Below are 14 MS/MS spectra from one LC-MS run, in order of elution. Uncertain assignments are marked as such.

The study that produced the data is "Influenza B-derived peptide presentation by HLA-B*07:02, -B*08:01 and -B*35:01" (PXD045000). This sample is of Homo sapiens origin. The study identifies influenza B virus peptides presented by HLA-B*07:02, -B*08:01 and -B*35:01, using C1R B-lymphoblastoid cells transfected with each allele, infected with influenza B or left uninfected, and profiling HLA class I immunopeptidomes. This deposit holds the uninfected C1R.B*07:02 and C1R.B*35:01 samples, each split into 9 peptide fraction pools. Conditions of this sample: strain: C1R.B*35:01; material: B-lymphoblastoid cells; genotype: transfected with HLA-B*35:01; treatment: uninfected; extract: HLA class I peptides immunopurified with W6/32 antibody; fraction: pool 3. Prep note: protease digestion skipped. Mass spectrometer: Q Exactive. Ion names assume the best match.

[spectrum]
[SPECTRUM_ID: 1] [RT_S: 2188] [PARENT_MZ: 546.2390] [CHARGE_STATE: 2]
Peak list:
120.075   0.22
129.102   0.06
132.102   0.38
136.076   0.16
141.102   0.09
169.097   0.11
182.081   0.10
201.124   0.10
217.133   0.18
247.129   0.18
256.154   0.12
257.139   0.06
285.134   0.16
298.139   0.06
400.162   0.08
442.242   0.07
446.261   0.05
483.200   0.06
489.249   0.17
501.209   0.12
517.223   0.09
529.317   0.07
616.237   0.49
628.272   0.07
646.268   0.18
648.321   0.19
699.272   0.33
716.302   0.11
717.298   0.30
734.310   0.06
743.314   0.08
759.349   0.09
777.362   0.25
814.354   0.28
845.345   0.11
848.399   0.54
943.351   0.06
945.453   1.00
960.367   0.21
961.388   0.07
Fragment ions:
132.102: y1 +L
247.129: y2 +D
285.134: b2 +HF
400.162: b3 +D
501.209: b4 +T
616.237: b5 +D
845.345: b7 +TQ
960.367: b8 +D
483.200: b4-H2O
699.272: b6-H2O
943.351: b8-NH3
257.139: a2
Candidates, best first:
1. HFDTDTQDL: 0.99
Elemental formula: C46H66N12O19
Precursor mass error: +6.2 ppm
Share of listed intensity explained: 31%
Neutral mass: 1090.463 Da
Probably mixed in: FPAESDKDAL, 2+, precursor 546.77. Ions: y4 446.261, y6 648.321, y7 777.362, y8 848.399, y9 945.453

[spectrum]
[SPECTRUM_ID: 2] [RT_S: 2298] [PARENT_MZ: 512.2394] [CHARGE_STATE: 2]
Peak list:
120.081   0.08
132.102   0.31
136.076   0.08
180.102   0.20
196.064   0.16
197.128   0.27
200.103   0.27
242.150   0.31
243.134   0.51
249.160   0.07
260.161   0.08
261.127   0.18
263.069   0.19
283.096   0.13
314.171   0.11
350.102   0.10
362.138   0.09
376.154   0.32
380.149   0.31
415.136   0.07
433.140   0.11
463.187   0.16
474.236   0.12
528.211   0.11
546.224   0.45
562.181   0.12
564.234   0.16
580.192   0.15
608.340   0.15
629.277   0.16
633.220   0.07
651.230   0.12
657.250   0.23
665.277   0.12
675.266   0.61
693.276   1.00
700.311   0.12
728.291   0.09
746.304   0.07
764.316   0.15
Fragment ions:
132.102: y1 +L
260.161: y2 +Q
261.127: b2 +IM[Oxidation]
376.154: b3 +D
463.187: b4 +S
564.234: b5 +T
693.276: b6 +E
764.316: b7 +A
242.150: y2-H2O
243.134: y2-NH3
314.171: y3-NH3
197.128: b2-CH4SO
546.224: b5-H2O
629.277: b6-CH4SO
675.266: b6-H2O
700.311: b7-CH4SO
746.304: b7-H2O
200.103: internal AQ
263.069: internal M[Oxidation]D
350.102: internal M[Oxidation]DS
Candidates, best first:
1. IM[Oxidation]DSTEAQL: 0.99
Elemental formula: C41H70N10O18S
Precursor mass error: +5.1 ppm
Share of listed intensity explained: 68%
Neutral mass: 1022.464 Da

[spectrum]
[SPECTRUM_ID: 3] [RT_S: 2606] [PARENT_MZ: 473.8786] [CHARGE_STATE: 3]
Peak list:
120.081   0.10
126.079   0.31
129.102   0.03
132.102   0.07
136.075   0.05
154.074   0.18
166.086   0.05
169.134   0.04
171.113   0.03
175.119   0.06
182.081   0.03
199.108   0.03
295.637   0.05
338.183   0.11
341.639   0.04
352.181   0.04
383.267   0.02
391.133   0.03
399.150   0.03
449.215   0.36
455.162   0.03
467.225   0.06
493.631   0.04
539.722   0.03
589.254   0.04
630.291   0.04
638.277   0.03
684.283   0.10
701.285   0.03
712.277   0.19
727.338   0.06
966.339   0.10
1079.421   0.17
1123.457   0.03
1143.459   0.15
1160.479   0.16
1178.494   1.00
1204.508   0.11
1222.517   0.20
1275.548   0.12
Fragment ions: no assignments
Candidates, best first: no peptide assigned
Neutral mass: 1418.614 Da

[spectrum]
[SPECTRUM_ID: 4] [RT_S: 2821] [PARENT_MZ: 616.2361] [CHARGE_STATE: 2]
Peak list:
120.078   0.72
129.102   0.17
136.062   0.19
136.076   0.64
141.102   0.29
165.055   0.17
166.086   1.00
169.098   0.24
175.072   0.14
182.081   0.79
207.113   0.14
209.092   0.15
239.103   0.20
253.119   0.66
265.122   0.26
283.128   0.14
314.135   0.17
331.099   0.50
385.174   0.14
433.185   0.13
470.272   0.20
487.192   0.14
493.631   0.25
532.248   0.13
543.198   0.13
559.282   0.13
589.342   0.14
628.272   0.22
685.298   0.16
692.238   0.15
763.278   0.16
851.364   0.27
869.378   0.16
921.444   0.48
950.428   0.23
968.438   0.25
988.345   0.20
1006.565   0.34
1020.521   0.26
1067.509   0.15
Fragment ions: no assignments
Candidates, best first: no confident match
Neutral mass: 1230.458 Da

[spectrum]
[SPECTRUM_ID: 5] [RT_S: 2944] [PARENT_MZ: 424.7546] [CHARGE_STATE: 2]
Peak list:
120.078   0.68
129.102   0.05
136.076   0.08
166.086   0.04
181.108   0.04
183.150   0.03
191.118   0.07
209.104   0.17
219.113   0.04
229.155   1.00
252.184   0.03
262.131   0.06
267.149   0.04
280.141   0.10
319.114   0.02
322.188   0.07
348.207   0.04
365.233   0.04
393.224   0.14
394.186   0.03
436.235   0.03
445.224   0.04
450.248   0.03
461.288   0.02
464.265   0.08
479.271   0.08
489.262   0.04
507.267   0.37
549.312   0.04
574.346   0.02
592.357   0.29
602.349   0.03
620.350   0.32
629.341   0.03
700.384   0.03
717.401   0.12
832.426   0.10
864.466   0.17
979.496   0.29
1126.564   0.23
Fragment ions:
229.155: y2 +PL
209.104: b2 +HA
280.141: b3 +A
393.224: b4 +I
450.248: b5 +G
507.267: b6 +G
620.350: b7 +I
717.401: b8 +P
262.131: b3-H2O
489.262: b6-H2O
181.108: a2
365.233: a4
479.271: a6
592.357: a7
Candidates, best first:
1. HAAIGGIPL: 0.98
Elemental formula: C39H65N11O10
Precursor mass error: +3.6 ppm
Share of listed intensity explained: 54%
Neutral mass: 847.495 Da

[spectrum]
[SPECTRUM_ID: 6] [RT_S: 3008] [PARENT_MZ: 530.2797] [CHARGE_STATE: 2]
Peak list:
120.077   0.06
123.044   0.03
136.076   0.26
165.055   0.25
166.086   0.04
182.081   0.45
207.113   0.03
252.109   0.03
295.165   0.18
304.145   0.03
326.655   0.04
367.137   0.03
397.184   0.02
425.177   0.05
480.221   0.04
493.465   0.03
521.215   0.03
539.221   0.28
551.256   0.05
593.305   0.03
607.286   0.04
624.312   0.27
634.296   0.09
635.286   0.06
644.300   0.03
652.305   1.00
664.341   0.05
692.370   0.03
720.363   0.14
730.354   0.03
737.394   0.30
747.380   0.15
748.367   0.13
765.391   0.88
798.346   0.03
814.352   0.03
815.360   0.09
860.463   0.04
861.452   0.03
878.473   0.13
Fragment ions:
182.081: y1 +Y
295.165: y2 +L
425.177: b4
539.221: b5 +N
652.305: b6 +L
326.655: b6²⁺
765.391: b7 +L
878.473: b8 +L
521.215: b5-H2O
634.296: b6-H2O
747.380: b7-H2O
748.367: b7-NH3
860.463: b8-H2O
861.452: b8-NH3
397.184: a4
624.312: a6
737.394: a7
252.109: internal HN
367.137: internal DHN
480.221: internal DHNL
136.076: imm. Y
Candidates, best first:
1. TADHNLLLY: 0.95
Elemental formula: C48H74N12O15
Precursor mass error: +4.9 ppm
Share of listed intensity explained: 81%
Neutral mass: 1058.545 Da

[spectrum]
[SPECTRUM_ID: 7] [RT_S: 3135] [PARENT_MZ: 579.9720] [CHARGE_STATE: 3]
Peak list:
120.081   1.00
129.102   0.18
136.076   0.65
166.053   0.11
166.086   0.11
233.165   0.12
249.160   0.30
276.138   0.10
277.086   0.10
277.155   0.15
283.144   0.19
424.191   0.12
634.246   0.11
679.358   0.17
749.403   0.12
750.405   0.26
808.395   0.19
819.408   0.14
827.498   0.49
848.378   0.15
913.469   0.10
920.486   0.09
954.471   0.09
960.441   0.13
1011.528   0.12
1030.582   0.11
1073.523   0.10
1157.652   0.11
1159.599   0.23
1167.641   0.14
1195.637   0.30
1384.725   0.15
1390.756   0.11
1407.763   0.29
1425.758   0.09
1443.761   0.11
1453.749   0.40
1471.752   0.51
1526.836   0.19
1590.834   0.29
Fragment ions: no assignments
Candidates, best first: no confident match
Neutral mass: 1736.894 Da

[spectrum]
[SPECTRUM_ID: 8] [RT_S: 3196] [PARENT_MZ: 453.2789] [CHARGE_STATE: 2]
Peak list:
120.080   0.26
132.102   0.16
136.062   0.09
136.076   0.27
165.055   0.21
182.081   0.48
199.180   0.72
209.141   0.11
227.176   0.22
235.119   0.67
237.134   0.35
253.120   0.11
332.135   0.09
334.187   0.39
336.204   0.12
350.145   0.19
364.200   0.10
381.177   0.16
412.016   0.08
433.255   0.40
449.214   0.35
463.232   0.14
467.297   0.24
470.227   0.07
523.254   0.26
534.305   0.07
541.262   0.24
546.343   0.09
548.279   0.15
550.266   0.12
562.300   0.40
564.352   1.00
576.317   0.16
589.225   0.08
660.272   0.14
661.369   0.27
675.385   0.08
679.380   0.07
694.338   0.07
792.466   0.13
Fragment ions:
132.102: y1 +L
467.297: y4 +HVV
564.352: y5 +P
679.380: y6 +D
792.466: y7 +L
227.176: b2 +IL
576.317: b5 +DPH
675.385: b6 +V
661.369: y6-H2O
199.180: a2
334.187: internal PHV
336.204: internal HVV
350.145: internal DPH
433.255: internal PHVV
449.214: internal DPHV
463.232: internal LDPH
Candidates, best first:
1. ILDPHVVL: 0.99
Elemental formula: C43H72N10O11
Precursor mass error: +5.6 ppm
Share of listed intensity explained: 50%
Neutral mass: 904.543 Da

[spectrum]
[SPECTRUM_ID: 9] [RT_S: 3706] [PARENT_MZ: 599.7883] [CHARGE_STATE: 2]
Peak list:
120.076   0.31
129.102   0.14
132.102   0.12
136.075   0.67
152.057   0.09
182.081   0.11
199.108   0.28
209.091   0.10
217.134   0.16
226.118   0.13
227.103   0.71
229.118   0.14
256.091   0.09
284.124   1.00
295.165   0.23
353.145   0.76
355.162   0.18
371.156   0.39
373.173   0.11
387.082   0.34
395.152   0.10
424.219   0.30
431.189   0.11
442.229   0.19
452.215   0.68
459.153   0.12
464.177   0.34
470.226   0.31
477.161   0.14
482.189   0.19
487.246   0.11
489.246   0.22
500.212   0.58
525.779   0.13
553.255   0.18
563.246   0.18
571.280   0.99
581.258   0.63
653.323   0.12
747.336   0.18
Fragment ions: no assignments
Candidates, best first: unassigned
Neutral mass: 1197.562 Da

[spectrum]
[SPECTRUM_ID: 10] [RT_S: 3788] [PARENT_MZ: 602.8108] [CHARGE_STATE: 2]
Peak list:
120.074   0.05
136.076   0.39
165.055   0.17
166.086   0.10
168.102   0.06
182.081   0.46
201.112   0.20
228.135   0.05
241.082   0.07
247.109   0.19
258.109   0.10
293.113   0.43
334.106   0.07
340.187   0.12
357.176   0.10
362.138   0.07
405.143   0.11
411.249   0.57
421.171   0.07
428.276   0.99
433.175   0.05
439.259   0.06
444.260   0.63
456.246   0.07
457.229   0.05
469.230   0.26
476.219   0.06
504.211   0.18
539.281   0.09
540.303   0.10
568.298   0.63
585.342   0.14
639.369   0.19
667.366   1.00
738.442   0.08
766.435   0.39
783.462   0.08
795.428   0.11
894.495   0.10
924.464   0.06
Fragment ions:
182.081: y1 +Y
439.259: b4
568.298: b5 +E
667.366: b6 +V
766.435: b7 +V
894.495: b8 +Q
293.113: y2-H2O
421.171: y3-H2O
540.303: a5
639.369: a6
738.442: a7
228.135: internal VQ
258.109: internal QE
340.187: internal PLE
357.176: internal VQE
456.246: internal EVVQ
457.229: internal EEVV
469.230: internal PLEE
136.076: imm. Y
Candidates, best first:
1. VPLEEVVQEY: 0.98
Elemental formula: C55H85N11O19
Precursor mass error: +3.9 ppm
Share of listed intensity explained: 53%
Neutral mass: 1203.607 Da

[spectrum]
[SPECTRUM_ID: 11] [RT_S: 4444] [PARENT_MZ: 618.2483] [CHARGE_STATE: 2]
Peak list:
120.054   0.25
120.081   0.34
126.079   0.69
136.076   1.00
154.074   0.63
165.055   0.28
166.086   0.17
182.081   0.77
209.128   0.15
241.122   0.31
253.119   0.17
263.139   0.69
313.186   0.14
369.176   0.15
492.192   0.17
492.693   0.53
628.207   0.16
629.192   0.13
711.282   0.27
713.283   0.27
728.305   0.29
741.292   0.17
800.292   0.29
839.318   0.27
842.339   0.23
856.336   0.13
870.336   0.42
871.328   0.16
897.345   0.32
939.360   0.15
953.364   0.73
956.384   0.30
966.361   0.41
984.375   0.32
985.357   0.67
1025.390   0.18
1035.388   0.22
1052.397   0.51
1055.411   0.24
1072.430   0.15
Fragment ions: no assignments
Candidates, best first: no reliable match
Neutral mass: 1234.482 Da

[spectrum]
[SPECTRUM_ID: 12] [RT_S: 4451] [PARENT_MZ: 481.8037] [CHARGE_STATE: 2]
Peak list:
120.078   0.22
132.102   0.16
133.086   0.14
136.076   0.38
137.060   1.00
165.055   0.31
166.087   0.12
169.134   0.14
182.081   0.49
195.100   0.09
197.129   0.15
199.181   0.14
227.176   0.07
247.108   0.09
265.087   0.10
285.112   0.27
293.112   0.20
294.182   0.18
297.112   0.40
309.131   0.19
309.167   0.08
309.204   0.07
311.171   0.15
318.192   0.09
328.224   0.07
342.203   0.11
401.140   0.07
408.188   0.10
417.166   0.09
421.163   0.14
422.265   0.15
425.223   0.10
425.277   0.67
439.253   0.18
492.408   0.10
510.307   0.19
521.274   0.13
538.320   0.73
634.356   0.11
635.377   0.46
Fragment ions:
132.102: y1 +L
328.224: y3 +PV
425.277: y4 +P
227.176: b2 +LL
342.203: b3 +D
439.253: b4 +P
538.320: b5 +V
635.377: b6 +P
199.181: a2
294.182: internal PVP
Candidates, best first:
1. LLDPVPPVL: 0.95
Elemental formula: C47H79N9O12
Precursor mass error: +8.3 ppm
Share of listed intensity explained: 32%
Neutral mass: 961.593 Da

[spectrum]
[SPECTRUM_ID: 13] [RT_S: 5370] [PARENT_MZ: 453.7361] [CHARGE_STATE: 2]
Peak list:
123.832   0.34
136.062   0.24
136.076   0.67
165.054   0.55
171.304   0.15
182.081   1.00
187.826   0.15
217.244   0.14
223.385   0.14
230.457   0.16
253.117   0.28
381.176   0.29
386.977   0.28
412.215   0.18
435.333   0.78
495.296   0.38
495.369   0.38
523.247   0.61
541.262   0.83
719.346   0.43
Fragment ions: no assignments
Candidates, best first: unknown
Neutral mass: 905.458 Da

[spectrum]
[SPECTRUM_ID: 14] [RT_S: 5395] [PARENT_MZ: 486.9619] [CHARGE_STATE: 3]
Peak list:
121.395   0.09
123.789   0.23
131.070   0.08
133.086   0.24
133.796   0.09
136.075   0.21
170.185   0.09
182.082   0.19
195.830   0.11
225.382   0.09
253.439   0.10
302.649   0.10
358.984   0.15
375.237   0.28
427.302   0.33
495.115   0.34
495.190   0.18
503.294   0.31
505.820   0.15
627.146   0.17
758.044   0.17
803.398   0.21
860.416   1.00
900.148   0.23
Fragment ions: no assignments
Candidates, best first: none found
Neutral mass: 1457.864 Da